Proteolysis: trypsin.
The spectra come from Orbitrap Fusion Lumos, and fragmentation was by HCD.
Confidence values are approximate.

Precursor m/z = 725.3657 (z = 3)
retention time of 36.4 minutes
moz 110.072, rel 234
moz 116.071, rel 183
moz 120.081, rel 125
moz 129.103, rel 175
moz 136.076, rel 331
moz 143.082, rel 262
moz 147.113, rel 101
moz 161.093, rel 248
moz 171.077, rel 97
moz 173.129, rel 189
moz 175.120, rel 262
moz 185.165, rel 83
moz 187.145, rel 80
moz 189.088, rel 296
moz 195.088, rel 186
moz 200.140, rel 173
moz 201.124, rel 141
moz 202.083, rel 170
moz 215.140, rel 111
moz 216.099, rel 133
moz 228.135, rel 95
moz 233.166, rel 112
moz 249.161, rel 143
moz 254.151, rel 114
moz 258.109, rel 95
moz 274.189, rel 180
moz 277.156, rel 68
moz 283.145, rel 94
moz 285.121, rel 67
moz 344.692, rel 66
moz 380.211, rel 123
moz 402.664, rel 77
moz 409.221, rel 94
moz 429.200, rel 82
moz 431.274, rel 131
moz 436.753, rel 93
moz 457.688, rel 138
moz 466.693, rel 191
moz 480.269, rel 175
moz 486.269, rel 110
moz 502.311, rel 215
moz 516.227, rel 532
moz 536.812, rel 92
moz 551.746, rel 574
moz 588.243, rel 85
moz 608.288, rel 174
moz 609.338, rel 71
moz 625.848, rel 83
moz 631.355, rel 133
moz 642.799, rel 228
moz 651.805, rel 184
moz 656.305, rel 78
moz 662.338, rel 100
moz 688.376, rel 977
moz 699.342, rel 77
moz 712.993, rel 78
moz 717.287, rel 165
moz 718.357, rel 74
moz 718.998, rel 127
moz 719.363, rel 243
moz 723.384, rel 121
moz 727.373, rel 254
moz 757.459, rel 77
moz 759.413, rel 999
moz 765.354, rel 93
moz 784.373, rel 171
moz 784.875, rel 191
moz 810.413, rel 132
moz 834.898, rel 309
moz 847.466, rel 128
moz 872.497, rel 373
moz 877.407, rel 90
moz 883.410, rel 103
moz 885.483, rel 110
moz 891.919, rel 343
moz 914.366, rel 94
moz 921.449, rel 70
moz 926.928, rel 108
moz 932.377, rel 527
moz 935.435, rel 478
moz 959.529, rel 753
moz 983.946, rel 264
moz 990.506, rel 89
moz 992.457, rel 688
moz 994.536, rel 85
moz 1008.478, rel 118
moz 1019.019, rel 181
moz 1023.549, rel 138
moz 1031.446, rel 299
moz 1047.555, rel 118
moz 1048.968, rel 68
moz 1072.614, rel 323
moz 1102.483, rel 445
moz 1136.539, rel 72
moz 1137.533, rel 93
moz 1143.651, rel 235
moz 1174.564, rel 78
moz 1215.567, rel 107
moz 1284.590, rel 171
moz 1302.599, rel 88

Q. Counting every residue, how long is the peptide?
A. The peptide has 21 residues.

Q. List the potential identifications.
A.
#1 HGTYEESQVALSLAGEAGAKR - high

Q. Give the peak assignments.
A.
| m/z | ion |
|---|---|
| 175.120 | y1 |
| 431.274 | y4 |
| 502.311 | y5 |
| 631.355 | y6 |
| 688.376 | y7 |
| 344.692 | y7(2+) |
| 759.413 | y8 |
| 380.211 | y8(2+) |
| 872.497 | y9 |
| 436.753 | y9(2+) |
| 959.529 | y10 |
| 480.269 | y10(2+) |
| 1072.614 | y11 |
| 536.812 | y11(2+) |
| 1143.651 | y12 |
| 990.506 | y19(2+) |
| 1019.019 | y20(2+) |
| 195.088 | b2 |
| 588.243 | b5 |
| 717.287 | b6 |
| 402.664 | b7(2+) |
| 932.377 | b8 |
| 466.693 | b8(2+) |
| 1031.446 | b9 |
| 516.227 | b9(2+) |
| 1102.483 | b10 |
| 551.746 | b10(2+) |
| 1215.567 | b11 |
| 608.288 | b11(2+) |
| 1302.599 | b12 |
| 651.805 | b12(2+) |
| 914.366 | b8-H2O |
| 457.688 | b8-H2O(2+) |
| 1284.590 | b12-H2O |
| 642.799 | b12-H2O(2+) |
| 699.342 | b13-H2O(2+) |
| 891.919 | b18-H2O(2+) |
| 719.363 | parent-H2O(3+) |
| 173.129 | int. LS-CO |
| 200.140 | int. AK |
| 201.124 | int. LS |
| 216.099 | int. SQ |
| 228.135 | int. QV |
| 258.109 | int. AGE |
| 110.072 | imm(H) |
| 136.076 | imm(Y) |

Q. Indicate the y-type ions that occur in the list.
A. y1, y4, y5, y6, y7, y8, y9, y10, y11, y12, y19 and y20.

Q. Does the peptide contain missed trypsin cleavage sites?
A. Missed cleavage count: 1; located after K20.

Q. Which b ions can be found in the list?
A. b2, b5, b6, b7, b8, b9, b10, b11 and b12.